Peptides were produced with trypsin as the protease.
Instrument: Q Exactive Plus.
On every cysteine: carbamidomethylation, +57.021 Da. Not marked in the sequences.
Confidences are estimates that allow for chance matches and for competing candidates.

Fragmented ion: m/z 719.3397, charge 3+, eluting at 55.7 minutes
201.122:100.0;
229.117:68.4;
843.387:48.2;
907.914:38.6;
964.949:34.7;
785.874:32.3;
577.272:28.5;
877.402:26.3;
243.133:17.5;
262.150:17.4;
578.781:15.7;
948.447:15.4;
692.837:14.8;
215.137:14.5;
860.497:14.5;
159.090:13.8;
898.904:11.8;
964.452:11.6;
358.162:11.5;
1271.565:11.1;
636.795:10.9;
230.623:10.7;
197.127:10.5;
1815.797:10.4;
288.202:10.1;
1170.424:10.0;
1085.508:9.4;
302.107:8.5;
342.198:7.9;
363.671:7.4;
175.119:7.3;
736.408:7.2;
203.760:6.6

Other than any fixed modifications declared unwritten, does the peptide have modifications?
No.

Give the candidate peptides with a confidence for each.
DLLEDWLDAHAGKDWESR (prob. 0.99)

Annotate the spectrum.
y1 (175.119) | y2 (262.150) | y4 (577.272) | y7 (877.402) | y8 (948.447) | y9 (1085.508) | y10(2+) (578.781) | y11 (1271.565) | y12(2+) (692.837) | y13(2+) (785.874) | y14(2+) (843.387) | y15(2+) (907.914) | y16(2+) (964.452) | b2 (229.117) | b3 (342.198) | y15-H2O(2+) (898.904) | a2 (201.122) | int(LE-CO) (215.137) | int(LE) (243.133) | int(LED) (358.162) | W immonium (159.090)